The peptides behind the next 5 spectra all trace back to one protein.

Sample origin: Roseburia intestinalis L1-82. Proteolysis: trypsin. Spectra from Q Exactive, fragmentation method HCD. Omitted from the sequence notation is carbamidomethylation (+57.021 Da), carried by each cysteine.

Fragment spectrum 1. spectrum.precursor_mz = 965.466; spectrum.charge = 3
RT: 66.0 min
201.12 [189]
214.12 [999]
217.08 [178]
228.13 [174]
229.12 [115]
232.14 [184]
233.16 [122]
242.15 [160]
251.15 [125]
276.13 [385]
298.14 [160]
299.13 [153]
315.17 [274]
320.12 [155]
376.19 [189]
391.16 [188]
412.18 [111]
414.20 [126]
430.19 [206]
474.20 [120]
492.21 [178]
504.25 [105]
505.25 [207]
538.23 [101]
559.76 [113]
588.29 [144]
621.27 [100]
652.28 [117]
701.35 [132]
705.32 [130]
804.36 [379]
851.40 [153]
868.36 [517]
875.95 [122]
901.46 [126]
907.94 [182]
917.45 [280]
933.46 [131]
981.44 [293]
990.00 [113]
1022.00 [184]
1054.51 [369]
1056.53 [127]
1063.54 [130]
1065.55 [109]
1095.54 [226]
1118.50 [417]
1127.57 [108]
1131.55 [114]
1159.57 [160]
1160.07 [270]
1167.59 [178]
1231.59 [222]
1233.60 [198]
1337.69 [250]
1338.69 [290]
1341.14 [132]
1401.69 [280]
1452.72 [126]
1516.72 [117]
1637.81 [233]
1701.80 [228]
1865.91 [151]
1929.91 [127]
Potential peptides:
  NVTDFGAFIDLGGADGLLHISEM[Oxidation]SWGR | 99%
Ion assignments: y2 +GR (232.14), y4 +SW (505.25), y5 +M[Oxidation] (652.28), y7 +SE (868.36), y8 +I (981.44), y9 +H (1118.50), y9++ (559.76), y10 +L (1231.59), y12 +GL (1401.69), y12++ (701.35), y13 +D (1516.72), y16 +GGA (1701.80), y16++ (851.40), y17++ +L (907.94), y18 +D (1929.91), y19++ +I (1022.00), y20++ +F (1095.54), y22++ +GA (1159.57), y25++ +TDF (1341.14), b2 +NV (214.12), b3 +T (315.17), b4 +D (430.19), b7 +FGA (705.32), y5-CH4SO (588.29), y7-CH4SO (804.36), y8-CH4SO (917.45), y9-CH4SO (1054.51), y10-CH4SO (1167.59), y12-CH4SO (1337.69), y13-CH4SO (1452.72), y16-CH4SO (1637.81), y17-CH4SO++ (875.95), y18-CH4SO (1865.91), y19-CH4SO++ (990.00), y20-CH4SO++ (1063.54), y22-CH4SO++ (1127.57), b3-NH3 (298.14), b4-H2O (412.18), int VT (201.12), int TD (217.08), int LGG (228.13), int ID (229.12), int LH (251.15), int FGA (276.13), int DFG (320.12), int FID (376.19), int DFGA (391.16), y22++ 13C (1160.07), y12-CH4SO 13C (1338.69)

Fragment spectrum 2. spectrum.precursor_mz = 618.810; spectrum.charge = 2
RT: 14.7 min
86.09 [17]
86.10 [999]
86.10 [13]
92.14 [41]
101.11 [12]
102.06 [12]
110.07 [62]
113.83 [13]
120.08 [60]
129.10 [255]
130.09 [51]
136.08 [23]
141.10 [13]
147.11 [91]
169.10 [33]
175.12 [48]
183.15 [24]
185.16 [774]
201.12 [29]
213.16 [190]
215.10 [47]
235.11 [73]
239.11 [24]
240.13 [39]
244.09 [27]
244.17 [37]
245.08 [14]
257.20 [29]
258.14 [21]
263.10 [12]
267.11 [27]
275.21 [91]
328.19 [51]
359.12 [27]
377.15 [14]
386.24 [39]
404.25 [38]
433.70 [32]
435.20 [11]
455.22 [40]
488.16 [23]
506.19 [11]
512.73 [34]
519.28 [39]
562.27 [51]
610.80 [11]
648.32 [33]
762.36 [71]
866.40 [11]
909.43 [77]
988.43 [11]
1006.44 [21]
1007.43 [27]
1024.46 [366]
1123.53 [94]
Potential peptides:
  IVDFNEDEKK | 99%
Ion assignments: y1 +K (147.11), y2 +K (275.21), y3 +E (404.25), y4 +D (519.28), y5 +E (648.32), y6 +N (762.36), y7 +F (909.43), y7++ (455.22), y8 +D (1024.46), y8++ (512.73), y9 +V (1123.53), y9++ (562.27), b2 +IV (213.16), b3 +D (328.19), y1-H2O (129.10), y1-NH3 (130.09), y2-H2O (257.20), y3-H2O (386.24), y8-H2O (1006.44), y8-NH3 (1007.43), a2 (185.16), int VD (215.10), int DF-CO (235.11), int EK-H2O (240.13), int NE (244.09), int ED (245.08), int EK (258.14), int DF (263.10), int NED (359.12), int DFN (377.15), int NEDE (488.16), int DFNE (506.19), immonium L/I (86.10), immonium K (101.11), immonium E (102.06), immonium F (120.08)

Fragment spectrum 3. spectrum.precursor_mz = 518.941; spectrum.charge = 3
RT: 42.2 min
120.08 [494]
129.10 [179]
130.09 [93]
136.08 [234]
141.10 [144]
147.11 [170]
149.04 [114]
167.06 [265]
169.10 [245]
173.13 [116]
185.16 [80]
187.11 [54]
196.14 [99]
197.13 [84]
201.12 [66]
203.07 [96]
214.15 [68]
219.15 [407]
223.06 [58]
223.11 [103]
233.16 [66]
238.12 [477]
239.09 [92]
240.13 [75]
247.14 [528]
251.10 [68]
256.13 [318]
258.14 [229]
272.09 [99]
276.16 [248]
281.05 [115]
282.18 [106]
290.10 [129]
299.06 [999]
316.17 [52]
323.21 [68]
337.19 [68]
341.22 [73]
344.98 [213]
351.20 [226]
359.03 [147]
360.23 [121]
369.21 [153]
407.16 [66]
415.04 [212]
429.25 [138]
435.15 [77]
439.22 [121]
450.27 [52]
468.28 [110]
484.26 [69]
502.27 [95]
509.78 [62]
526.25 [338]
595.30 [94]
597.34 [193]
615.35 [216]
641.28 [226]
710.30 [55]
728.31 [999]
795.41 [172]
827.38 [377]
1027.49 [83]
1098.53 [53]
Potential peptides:
  VFIPASLVSDSYEK | 99%
Ion assignments: y1 +K (147.11), y2 +E (276.16), y3 +Y (439.22), y4 +S (526.25), y5 +D (641.28), y6 +S (728.31), y7 +V (827.38), y9 +SL (1027.49), y10 +A (1098.53), b2 +VF (247.14), b3 +I (360.23), b6 +PAS (615.35), y1-H2O (129.10), y1-NH3 (130.09), y2-H2O (258.14), y6-H2O (710.30), b6-H2O (597.34), a2 (219.15), int PA-CO (141.10), int PA (169.10), int SL-CO (173.13), int VS (187.11), int SL (201.12), int SD (203.07), int SY-CO (223.11), int PAS-H2O (238.12), int SY (251.10), int PAS (256.13), int SDS-H2O (272.09), int IPA (282.18), int SDS (290.10), int IPAS (369.21), int FIPA (429.25), int PASLV (468.28), immonium F (120.08), immonium Y (136.08)

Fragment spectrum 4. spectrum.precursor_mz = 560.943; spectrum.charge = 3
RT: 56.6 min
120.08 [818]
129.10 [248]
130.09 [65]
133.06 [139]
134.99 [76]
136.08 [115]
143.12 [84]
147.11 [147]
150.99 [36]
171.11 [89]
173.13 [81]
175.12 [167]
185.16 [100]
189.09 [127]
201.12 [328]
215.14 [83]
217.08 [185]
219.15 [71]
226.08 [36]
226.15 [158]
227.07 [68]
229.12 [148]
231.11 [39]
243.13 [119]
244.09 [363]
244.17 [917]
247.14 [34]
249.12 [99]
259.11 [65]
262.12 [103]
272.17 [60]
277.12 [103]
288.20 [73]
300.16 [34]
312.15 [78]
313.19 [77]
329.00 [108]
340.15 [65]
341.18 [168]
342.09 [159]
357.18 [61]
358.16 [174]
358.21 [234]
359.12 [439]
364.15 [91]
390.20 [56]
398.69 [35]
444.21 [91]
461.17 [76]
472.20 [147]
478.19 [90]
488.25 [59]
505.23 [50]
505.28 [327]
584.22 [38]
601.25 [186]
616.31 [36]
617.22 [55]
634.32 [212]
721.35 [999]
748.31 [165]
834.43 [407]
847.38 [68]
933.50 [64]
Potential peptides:
  DQDIEFVISEFNPK | 99%
Ion assignments: y1 +K (147.11), y2 +P (244.17), y3 +N (358.21), y4 +F (505.28), y5 +E (634.32), y6 +S (721.35), y7 +I (834.43), y8 +V (933.50), b2 +DQ (244.09), b3 +D (359.12), b4 +I (472.20), b5 +E (601.25), b6 +F (748.31), b7 +V (847.38), y1-H2O (129.10), y1-NH3 (130.09), y2-H2O (226.15), y3-NH3 (341.18), y4-NH3 (488.25), y5-H2O (616.31), b2-H2O (226.08), b2-NH3 (227.07), b3-NH3 (342.09), b5-NH3 (584.22), a4 (444.21), int IS-CO (173.13), int SE-CO (189.09), int IS (201.12), int IE-CO (215.14), int SE (217.08), int FV-CO (219.15), int DI (229.12), int IE (243.13), int FV (247.14), int EF-CO (249.12), int EF-H2O (259.11), int FN (262.12), int EF (277.12), int DIE-H2O (340.15), int QDI (357.18), int DIE (358.16), int SEF (364.15), int IEF (390.20), int SEFN (478.19), immonium F (120.08)

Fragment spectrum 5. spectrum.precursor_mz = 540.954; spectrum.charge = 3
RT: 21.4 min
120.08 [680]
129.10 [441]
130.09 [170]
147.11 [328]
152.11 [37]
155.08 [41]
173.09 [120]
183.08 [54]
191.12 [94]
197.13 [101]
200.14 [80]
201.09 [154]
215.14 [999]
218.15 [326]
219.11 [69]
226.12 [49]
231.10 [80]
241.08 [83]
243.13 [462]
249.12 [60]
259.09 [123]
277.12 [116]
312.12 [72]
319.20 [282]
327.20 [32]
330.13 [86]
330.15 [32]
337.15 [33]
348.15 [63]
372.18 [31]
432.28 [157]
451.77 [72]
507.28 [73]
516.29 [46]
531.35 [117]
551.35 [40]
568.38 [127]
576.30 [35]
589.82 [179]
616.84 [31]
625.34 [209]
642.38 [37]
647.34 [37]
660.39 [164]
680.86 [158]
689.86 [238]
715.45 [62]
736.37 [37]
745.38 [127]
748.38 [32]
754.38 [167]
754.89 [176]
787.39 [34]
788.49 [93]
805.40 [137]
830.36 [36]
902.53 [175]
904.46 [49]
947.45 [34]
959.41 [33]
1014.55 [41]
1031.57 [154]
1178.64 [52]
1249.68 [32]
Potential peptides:
  LEEAFENKEVLTAK | 99%
Ion assignments: y1 +K (147.11), y2 +A (218.15), y3 +T (319.20), y4 +L (432.28), y5 +V (531.35), y6 +E (660.39), y7 +K (788.49), y8 +N (902.53), y8++ (451.77), y9 +E (1031.57), y9++ (516.29), y10 +F (1178.64), y10++ (589.82), y11 +A (1249.68), y11++ (625.34), y12++ +E (689.86), y13++ +E (754.38), b2 +LE (243.13), b3 +E (372.18), y1-H2O (129.10), y1-NH3 (130.09), y2-H2O (200.14), y6-H2O (642.38), y9-NH3 (1014.55), y9-H2O++ (507.28), y12-H2O++ (680.86), y13-H2O++ (745.38), a2 (215.14), int TA-H2O (155.08), int TA (173.09), int EA-H2O (183.08), int AF-CO (191.12), int EA (201.09), int AF (219.11), int EE-CO (231.10), int EE-H2O (241.08), int FE-CO (249.12), int EE (259.09), int FE (277.12), int EEA-H2O (312.12), int EEA (330.13), int EAF-H2O (330.15), int EAF (348.15), immonium F (120.08), y13++ 13C (754.89)

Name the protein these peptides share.
30S ribosomal protein S1 (rps1, C7GDH9).

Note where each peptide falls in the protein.
LEEAFENKEVLTAK (100-113), VFIPASLVSDSYEK (131-144), DQDIEFVISEFNPK (151-164), NVTDFGAFIDLGGADGLLHISEMSWGR (203-229), IVDFNEDEKK (331-340).

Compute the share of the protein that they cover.
Sequence coverage is 21% (79 of 374 residues).